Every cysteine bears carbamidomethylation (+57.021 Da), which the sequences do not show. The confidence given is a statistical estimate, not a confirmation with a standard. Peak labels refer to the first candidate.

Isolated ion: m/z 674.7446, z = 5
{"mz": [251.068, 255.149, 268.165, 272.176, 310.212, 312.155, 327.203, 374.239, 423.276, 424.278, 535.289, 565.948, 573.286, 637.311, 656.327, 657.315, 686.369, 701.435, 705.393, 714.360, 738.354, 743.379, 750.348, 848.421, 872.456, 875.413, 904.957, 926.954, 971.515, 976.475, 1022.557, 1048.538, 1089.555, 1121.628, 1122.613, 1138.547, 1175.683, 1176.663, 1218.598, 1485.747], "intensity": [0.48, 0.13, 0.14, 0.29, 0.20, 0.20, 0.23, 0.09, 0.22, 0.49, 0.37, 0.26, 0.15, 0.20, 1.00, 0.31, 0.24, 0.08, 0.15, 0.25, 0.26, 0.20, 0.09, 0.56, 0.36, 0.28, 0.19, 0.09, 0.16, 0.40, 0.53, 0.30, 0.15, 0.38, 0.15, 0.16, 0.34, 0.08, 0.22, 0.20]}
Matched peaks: 637.31 y4; 738.35 y5; 875.41 y6; 976.48 y7; 1089.56 y8; 1218.60 y9; 1485.75 y12; 743.38 y12²⁺; 714.36 y18³⁺; 573.29 b5; 686.37 b6; 872.46 b7; 971.52 b8; 312.16 b3-H2O; 268.17 internal VPA; 656.33 internal PESKDV
Hits: {"VTEKDIWVQEPESKDVPAVEITHTFWER via the M+1 peak": 0.90}
PTMs: none
Elemental formula: C153H230N38O48
Calculated monoisotopic mass: 3367.6725 Da
Matched intensity: 42%
Cleavages seen: 12 of 27
Protein: Amine oxidase [flavin-containing] A (MAOA, P21397)
Position in protein: 466-493
Taxon: Homo sapiens
Order taken from the database: V1-D5, Q9-E10, P11-V16, P17-V19, F25-R28

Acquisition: The sample derives from Homo sapiens. Experimental condition: material: colon mucosa biopsy; clinical group: rheumatoid arthritis, gastrointestinal healthy; method: label-free LC-MS/MS, Q Exactive Plus, positive DDA. Digestion: trypsin. Precursors were fragmented using HCD.